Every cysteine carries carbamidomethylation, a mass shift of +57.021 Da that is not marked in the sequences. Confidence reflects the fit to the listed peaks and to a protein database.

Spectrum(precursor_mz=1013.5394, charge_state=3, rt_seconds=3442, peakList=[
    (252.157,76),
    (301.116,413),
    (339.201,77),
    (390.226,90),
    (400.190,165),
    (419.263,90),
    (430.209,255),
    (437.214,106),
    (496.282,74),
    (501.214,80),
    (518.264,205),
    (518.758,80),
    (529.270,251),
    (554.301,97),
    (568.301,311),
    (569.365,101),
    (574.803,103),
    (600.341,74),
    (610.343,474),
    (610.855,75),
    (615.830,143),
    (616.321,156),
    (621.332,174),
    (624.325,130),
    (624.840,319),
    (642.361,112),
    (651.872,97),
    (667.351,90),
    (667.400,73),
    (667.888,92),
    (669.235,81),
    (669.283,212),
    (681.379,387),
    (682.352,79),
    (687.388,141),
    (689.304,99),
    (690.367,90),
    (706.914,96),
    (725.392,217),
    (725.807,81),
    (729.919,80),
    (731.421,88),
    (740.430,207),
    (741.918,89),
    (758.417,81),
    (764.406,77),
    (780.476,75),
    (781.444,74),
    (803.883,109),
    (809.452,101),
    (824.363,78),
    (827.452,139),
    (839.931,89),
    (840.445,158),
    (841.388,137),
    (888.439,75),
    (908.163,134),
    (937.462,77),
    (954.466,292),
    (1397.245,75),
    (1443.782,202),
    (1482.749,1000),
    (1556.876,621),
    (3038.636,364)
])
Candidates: {"HIADLAGNKDVILPVPAFNVINGGSHAGNK": 0.60, "another sequence or form": 0.40}
Peak assignments:
430.209: PAFN internal
437.214: b4
518.264: b10++
518.758: y11-NH3++
615.830: b12-NH3++
621.332: b6
642.361: PAFNVI internal
824.363: y9-NH3
839.931: y17++
841.388: y9
937.462: y10-NH3
954.466: y10
1482.749: y15
1556.876: b15

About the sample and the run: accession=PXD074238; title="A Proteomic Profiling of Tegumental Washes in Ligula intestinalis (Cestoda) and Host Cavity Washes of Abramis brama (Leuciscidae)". Experimental condition: extract: PBS wash with protease inhibitors. The proteins underwent trypsin digestion. Source instrument: timsTOF Pro.